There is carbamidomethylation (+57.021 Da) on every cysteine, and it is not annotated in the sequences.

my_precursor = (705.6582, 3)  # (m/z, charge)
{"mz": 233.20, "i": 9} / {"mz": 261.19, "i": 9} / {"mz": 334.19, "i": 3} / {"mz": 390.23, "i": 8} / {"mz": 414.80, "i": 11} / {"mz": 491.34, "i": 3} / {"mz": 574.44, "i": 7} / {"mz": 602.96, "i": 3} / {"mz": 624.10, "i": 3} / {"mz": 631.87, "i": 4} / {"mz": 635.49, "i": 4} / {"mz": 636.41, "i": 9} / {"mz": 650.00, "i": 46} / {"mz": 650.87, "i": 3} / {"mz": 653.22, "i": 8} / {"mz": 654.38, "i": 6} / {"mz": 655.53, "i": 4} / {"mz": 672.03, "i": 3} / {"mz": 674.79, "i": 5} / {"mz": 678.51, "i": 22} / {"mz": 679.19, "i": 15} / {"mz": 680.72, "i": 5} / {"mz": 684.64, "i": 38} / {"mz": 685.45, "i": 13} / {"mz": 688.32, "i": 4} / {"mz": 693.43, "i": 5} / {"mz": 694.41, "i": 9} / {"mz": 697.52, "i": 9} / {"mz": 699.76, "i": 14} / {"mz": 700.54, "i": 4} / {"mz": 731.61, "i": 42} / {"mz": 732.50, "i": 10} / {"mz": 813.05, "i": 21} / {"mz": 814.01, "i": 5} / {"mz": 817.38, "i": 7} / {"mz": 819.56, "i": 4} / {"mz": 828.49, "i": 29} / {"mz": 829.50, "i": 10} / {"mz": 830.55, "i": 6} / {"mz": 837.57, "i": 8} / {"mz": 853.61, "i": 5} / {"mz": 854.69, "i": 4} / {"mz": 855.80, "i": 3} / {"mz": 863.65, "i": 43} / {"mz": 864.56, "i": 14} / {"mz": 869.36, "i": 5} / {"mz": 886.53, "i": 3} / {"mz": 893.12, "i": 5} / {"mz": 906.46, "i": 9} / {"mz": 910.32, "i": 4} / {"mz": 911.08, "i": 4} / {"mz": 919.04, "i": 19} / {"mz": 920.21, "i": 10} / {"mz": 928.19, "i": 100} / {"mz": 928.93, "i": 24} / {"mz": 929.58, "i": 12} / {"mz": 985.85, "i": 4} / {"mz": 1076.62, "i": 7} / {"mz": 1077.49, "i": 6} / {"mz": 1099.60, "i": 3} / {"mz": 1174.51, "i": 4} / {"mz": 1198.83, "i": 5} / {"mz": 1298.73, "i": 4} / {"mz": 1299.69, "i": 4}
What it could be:
* M(ox)IETYYPEMIPHLSSCK (prob. 0.99)
Mods: oxidation on M1
Theoretical neutral mass: 2113.9523 Da
Error: +0.2 ppm
Explained intensity: 54%
Observed mass: 2113.953 Da
Order not shown by the fragments: M1-I2, P7-M9, P11-K17
Matched peaks: y7 828.49, y7 2+ 414.80, y11 1298.73, y11 2+ 650.00, y13 2+ 813.05, y14 2+ 863.65, y15 2+ 928.19, b2 261.19, b3 390.23, b4 491.34, b6 817.38, b9 1174.51, y15-H2O 2+ 919.04, b5-H2O 636.41, b10-H2O 2+ 635.49, a2 233.20, y12 2+ or y6 731.61, parent-H2O 3+ 699.76, y7 13C 829.50, y11 13C 1299.69

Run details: Taxon: Eubacterium limosum. Conditions of this sample: strain: ATCC 8486; genome: CP019962.1; material: cells; treatment: gamma-butyrobetaine as growth substrate; dose: 50 mM; medium: defined anaerobic low salt medium. Protein cleavage by trypsin. Source instrument: Orbitrap Fusion. Fragment m/z values are accurate only to about 0.5.